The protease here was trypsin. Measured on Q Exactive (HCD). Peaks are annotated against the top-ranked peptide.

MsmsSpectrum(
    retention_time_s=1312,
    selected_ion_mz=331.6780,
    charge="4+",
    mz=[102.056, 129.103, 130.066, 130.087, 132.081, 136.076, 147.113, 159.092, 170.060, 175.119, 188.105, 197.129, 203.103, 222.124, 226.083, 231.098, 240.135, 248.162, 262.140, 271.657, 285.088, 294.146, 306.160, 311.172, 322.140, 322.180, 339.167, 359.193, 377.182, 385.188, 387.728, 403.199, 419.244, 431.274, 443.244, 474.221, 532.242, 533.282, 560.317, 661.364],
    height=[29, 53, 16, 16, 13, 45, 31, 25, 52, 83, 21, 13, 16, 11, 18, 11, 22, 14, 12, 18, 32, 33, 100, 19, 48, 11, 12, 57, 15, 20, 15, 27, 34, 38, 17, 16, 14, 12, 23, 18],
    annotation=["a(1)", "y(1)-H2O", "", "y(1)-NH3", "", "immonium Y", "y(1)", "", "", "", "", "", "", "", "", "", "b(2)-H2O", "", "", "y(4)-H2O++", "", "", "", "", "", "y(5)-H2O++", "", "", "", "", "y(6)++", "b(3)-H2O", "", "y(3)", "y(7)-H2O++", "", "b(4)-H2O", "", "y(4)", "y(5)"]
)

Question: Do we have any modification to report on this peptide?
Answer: No reportable modification.

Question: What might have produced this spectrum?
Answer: EKYEITEQRK
Posterior probability: 99%

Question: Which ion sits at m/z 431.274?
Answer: You are looking at y(3) at m/z 431.274, which corresponds to the last 3 residues (QRK), charge 1+.

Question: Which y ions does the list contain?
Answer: y1, y3, y4, y5 and y6.